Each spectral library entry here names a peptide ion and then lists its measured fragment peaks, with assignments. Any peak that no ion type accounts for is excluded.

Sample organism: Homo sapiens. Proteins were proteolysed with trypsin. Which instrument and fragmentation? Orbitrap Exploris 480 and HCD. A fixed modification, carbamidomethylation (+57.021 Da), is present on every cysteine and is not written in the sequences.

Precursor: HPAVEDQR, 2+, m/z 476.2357
(141.103,12.2%) = PA-CO internal,
(157.109,3.4%) = y1-H2O,
(169.097,17.7%) = PA internal,
(175.119,14.9%) = y1,
(235.120,47.0%) = b2,
(268.166,5.2%) = PAV internal,
(285.168,5.1%) = y2-H2O,
(286.151,8.1%) = y2-NH3,
(288.147,20.5%) = b3-H2O,
(303.179,100.0%) = y2,
(399.195,3.9%) = y7-NH3++,
(407.707,24.1%) = y7++,
(418.206,5.9%) = y3,
(467.232,44.2%) = parent-H2O++,
(512.236,7.5%) = PAVED internal,
(547.247,5.9%) = y4,
(631.284,39.5%) = b6-H2O,
(646.316,26.7%) = y5,
(649.295,5.6%) = b6,
(717.353,38.7%) = y6,
(797.383,4.2%) = y7-NH3,
(814.406,84.9%) = y7
Chance of being right: 0.99